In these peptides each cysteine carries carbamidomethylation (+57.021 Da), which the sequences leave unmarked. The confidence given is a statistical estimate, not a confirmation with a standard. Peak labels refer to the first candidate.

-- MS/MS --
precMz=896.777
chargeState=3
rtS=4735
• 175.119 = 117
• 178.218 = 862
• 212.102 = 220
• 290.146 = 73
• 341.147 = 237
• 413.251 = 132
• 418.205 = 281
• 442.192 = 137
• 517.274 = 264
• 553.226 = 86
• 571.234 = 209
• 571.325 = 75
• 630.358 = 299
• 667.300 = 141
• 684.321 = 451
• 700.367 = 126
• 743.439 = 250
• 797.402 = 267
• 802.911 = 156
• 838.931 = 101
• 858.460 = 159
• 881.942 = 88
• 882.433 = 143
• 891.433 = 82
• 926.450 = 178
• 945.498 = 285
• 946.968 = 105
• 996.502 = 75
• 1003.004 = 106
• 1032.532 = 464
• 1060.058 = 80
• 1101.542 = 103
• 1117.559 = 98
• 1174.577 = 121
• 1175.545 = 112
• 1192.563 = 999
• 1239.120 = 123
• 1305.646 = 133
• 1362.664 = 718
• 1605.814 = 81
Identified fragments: 175.119 -> y_1; 212.102 -> b_2; 290.146 -> y_2; 341.147 -> b_3; 413.251 -> internal K(+114.04)GI; 418.205 -> y_3; 442.192 -> b_4; 517.274 -> y_4; 553.226 -> b_5-H2O; 571.234 -> b_5; 630.358 -> y_5; 667.300 -> b_6-NH3; 684.321 -> b_6; 743.439 -> y_6; 797.402 -> b_7; 802.911 -> y_13^2+; 858.460 -> y_7; 881.942 -> y_15^2+; 926.450 -> b_8; 945.498 -> y_8; 1003.004 -> y_17^2+; 1032.532 -> y_9; 1174.577 -> y_20^2+; 1175.545 -> y_10-NH3; 1192.563 -> y_10; 1239.120 -> y_21^2+; 1305.646 -> y_11; 1362.664 -> y_12
Putative IDs:
  PNETELIESAK(+114.04)GICSSDILVQDR - high
Calculated mass: 2687.3072 Da
Backbone bonds with an ion: 20 of 22
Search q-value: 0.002
Protein: E3 ubiquitin-protein ligase RNF213 (RNF213, Q63HN8)
Residues: 2905-2927
Species: Homo sapiens
Measured neutral mass: 2687.309 Da
Termini: one end was not made by the enzyme
Order not shown by the fragments: P1-N2, S9-A10

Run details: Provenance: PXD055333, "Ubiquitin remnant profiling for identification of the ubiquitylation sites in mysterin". Species sampled: Homo sapiens. Experimental condition: strain: HEK293T; material: cells; genotype: mysterin wild type overexpression; extract: K-ε-GG ubiquitin remnant peptide enrichment. For digestion, trypsin was used. The fragmentation method was HCD, and the measurements were made on Orbitrap Fusion Lumos.